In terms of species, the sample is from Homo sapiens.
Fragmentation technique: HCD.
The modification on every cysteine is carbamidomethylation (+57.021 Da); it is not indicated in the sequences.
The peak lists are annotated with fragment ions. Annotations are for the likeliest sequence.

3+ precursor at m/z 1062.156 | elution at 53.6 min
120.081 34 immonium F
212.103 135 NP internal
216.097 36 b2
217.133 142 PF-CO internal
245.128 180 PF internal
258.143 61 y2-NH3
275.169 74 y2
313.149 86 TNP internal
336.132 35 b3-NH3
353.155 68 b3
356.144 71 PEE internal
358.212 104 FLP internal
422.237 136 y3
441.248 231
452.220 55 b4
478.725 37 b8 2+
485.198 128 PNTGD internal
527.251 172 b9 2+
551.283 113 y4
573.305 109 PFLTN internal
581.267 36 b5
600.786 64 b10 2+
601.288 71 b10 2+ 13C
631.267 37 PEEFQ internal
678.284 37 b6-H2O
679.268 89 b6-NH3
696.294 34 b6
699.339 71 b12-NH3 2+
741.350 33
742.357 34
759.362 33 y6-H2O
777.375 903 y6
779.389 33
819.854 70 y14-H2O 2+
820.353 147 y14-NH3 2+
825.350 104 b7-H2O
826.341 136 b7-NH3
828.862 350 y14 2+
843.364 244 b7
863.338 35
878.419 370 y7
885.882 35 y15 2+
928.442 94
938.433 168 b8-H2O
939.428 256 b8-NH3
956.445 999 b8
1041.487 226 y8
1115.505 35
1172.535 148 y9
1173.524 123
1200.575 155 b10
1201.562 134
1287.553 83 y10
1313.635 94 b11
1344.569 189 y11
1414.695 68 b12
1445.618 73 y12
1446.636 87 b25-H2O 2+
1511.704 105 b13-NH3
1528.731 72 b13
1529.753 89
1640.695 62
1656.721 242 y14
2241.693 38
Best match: QSHVEDFLPFLTNPNTGDMYTPEEFQK, firm, 99%
Backbone bonds with an ion: 22 of 26 | Taxon: Homo sapiens